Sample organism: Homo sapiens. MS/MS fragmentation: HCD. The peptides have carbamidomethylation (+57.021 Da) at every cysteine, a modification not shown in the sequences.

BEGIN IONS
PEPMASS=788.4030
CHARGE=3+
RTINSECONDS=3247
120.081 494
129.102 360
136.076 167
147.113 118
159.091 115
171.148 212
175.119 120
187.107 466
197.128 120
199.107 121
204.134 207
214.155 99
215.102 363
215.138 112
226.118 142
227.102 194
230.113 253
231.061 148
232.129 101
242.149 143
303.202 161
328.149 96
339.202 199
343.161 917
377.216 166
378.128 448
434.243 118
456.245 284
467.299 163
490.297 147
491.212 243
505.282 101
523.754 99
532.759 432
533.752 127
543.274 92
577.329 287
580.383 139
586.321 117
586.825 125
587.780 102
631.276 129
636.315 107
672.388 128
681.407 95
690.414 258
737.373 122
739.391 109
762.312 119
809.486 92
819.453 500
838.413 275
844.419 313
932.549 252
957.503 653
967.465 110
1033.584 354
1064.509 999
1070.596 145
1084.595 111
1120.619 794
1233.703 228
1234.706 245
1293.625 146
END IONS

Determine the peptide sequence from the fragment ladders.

The 3+ precursor at m/z 788.4030 corresponds to a neutral mass of 2362.187 Da.

The y ions, taken from the C-terminus, build up from water plus a proton (19.018):
y1 147.113: +128.095 = K
y2 204.134: +57.021 = G
y3 303.202: +99.068 = V
y4 434.243: +131.041 = M
y5 505.282: +71.039 = A
y6 636.315: +131.033 = M
y7 737.373: +101.058 = T
y8 838.413: +101.040 = T
y9 967.465: +129.052 = E
y10 1064.509: +97.044 = P
y12 1293.625: +229.116 = a gap, perhaps Q + T
Intact peptide (MH+) less the final y ion: 1069.57 = a gap (residues unknown)

b ions: N-terminus first, starting mass one proton (1.007):
b2 231.061: +230.054 = maybe D + D
b3 378.128: +147.067 = F
b4 491.212: +113.084 = L/I
b? 844.419: +353.207 = a gap (residues unknown)
b? 957.503: +113.084 = L/I
b? 1070.596: +113.093 = L/I

Combined: [230.054]FL[353.207]LL[229.116]PETTMAMVGK. These steps give only the mass of each gap. L stands for leucine or isoleucine, which have the same mass.

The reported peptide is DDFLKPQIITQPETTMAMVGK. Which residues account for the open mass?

- DD: calculated 230.054, observed 230.054
- KPQ: calculated 353.206, observed 353.207
- TQ: calculated 229.106, observed 229.116
The whole peptide comes to 2362.191 Da, against 2362.187 measured.

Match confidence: 0.99
Annotation: immonium F at 120.081, y1-H2O at 129.102, y1 at 147.113, y2-NH3 at 187.107, int IT-H2O at 197.128, int PE-CO at 199.107, y2 at 204.134, int QI-CO at 214.155, int IT at 215.138, int PQ at 226.118, int PE at 227.102, int TQ at 230.113, b2 at 231.061, int QI at 242.149, y3 at 303.202, int PET at 328.149, int PQI at 339.202, b3 at 378.128, y4 at 434.243, int LKPQ at 467.299, b4 at 491.212, y5 at 505.282, y10-H2O 2+ at 523.754, y10 2+ at 532.759, b10 2+ at 586.321, b10 2+ 13C at 586.825, y11-H2O 2+ at 587.780, int PETTMA at 631.276, y6 at 636.315, y7 at 737.373, y8 at 838.413, b7 at 844.419, b8 at 957.503, y9 at 967.465, y10 at 1064.509, b9 at 1070.596, y12 at 1293.625